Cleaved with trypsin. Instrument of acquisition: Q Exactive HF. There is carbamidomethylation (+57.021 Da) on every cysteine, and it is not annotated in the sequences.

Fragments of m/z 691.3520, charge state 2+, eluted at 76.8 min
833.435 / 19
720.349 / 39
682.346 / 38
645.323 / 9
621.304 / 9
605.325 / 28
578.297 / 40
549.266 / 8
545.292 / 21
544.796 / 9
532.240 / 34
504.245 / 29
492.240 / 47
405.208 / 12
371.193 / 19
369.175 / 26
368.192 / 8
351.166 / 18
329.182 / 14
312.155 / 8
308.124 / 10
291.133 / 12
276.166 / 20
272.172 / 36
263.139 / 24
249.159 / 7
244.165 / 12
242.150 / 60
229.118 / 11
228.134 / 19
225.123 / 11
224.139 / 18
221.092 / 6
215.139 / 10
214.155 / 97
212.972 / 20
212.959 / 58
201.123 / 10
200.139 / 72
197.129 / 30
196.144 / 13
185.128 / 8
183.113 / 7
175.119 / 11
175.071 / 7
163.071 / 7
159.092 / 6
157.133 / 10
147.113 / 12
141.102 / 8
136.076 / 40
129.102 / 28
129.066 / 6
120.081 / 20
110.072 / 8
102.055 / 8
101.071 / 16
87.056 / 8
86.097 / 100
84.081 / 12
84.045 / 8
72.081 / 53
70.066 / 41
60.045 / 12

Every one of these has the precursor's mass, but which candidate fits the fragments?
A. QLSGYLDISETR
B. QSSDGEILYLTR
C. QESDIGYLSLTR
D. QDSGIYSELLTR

Option A, QLSGYLDISETR.

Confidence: high
Marked peaks: y1 (175.119); y2 (276.166); y3 (405.208); y4 (492.240); y5 (605.325); y6 (720.349); y7 (833.435); b2 (242.150); b3 (329.182); b5 (549.266); b2-H2O (224.139); b2-NH3 (225.123); b3-NH3 (312.155); b4-H2O (368.192); b4-NH3 (369.175); b5-NH3 (532.240); b6-NH3 (645.323); a1 (101.071); a2 (214.155); parent-H2O 2+ (682.346); int LS-H2O (183.113); int LS (201.123); int GY (221.092); int LD (229.118); int SGY (308.124); imm(S) (60.045); imm(E-H2O) (84.045); imm(L/I) (86.097); imm(E) (102.055); imm(Y) (136.076)